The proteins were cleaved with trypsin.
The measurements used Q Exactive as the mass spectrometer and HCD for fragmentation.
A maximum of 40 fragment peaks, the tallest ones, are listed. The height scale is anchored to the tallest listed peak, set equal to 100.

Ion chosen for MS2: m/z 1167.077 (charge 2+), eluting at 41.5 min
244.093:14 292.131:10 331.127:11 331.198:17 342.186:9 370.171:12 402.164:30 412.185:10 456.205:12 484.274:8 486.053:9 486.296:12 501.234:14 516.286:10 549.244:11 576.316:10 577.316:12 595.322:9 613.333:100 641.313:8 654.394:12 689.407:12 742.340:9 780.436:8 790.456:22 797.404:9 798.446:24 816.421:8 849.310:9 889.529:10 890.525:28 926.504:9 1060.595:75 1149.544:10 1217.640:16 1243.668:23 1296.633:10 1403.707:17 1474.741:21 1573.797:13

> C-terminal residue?
Residue: lysine (K).

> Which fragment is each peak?
y3 331.198, y5 516.286, y6 613.333, y7 798.446, y8 926.504, y10 1217.640, y11 1403.707, y12 1474.741, y13 1573.797, b4 402.164, b5 501.234, y6-18 595.322, y7-18 780.436, b8-18 742.340, int QD 244.093, int YQ 292.131, int SQD 331.127, int PGQS 370.171, int AWYQ 549.244

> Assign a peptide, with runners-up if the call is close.
ASQDVSTAVAWYQQK(cam)PGQSPK
Confidence: 90%

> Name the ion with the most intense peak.
The m/z 613.333 peak is y6, meaning the last 6 residues (PGQSPK), charge 1+.

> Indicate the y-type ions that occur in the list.
y3, y5, y6, y7, y8, y10, y11, y12 and y13.

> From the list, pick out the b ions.
b4 and b5.